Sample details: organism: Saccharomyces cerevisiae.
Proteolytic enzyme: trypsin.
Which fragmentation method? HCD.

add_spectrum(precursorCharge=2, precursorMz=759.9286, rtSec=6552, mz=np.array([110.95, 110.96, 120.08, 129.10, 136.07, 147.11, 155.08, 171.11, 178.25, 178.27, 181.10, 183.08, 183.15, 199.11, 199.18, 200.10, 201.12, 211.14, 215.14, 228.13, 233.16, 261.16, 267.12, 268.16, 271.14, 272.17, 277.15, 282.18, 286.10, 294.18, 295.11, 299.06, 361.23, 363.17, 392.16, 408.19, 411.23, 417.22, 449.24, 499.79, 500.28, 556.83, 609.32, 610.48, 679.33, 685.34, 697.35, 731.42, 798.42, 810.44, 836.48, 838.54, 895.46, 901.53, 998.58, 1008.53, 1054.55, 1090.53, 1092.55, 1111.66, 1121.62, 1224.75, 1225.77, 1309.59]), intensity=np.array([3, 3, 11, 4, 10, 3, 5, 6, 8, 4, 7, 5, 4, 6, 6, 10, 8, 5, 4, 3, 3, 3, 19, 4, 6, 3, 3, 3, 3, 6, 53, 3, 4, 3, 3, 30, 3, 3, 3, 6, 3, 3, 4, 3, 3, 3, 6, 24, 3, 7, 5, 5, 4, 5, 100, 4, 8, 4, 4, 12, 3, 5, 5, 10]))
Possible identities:
1) MYILPGIPQLFAR | 90%
Mods: none | Elemental formula: C73H115N17O16S | Mass error: -0.1 ppm | Cleavages seen: 5 of 12 | Neutral mass: 1517.843 Da | Stretches of unproven order: M1-Y2, G6-I7, P8-R13
Marked peaks: [(731.42, "y6"), (901.53, "y8"), (998.58, "y9"), (499.79, "y9^2"), (1111.66, "y10"), (1224.75, "y11"), (295.11, "b2"), (408.19, "b3"), (267.12, "a2"), (155.08, "internal PG"), (171.11, "internal GI"), (183.15, "internal LP-CO"), (211.14, "internal LP"), (233.16, "internal LF-CO"), (261.16, "internal LF"), (268.16, "internal LPG"), (277.15, "internal YI"), (120.08, "imm(F)"), (136.07, "imm(Y)")]